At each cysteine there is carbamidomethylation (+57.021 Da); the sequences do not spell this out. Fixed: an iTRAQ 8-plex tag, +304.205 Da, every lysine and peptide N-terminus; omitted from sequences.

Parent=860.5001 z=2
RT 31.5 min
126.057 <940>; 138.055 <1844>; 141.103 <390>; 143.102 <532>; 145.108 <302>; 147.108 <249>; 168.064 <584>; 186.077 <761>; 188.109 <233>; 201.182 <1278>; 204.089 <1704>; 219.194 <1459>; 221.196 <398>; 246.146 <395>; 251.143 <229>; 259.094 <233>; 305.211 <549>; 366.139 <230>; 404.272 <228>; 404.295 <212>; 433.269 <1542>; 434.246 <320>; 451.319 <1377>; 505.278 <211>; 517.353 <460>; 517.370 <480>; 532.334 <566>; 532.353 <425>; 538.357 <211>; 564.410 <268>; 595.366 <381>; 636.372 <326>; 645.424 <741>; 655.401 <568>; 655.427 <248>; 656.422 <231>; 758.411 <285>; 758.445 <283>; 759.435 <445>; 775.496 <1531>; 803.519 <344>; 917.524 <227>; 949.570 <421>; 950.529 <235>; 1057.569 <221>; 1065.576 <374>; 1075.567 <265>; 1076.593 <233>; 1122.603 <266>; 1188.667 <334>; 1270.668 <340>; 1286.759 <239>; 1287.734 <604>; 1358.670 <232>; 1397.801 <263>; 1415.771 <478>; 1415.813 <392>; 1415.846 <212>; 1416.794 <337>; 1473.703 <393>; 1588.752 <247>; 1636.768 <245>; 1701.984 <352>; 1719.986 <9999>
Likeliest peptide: QVISAFDGFK
Estimated confidence: 99%
Could also be: nothing close
Modified residues: only the fixed ones
Formula: C66[13C]14H126N18[15N]2O21
Theoretical neutral mass: 1718.9817 Da
Measured neutral mass: 1718.986 Da
Order not shown by the fragments: S4-D7
Peak assignments: 305.21 = tag ion | 433.27 = b1 | 451.32 = y1 | 532.33 = b2 | 645.42 = b3 | 655.40 = y3 | 1057.57 = y7-H2O | 1065.58 = b7 | 1075.57 = y7 | 1122.60 = b8 | 1188.67 = y8 | 1270.67 = y9-NH3 | 1287.73 = y9 | 1719.99 = parent

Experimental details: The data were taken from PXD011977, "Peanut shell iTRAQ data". The material is from Arachis hypogaea. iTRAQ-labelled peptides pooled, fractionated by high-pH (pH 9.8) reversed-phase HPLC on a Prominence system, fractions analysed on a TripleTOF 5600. The sample: run type: fraction series; material: shell; extract: high-pH reversed-phase peptide fraction; itraq channels: mixed treatment conditions. Protease for the digest: trypsin. Acquisition was done on TripleTOF 5600.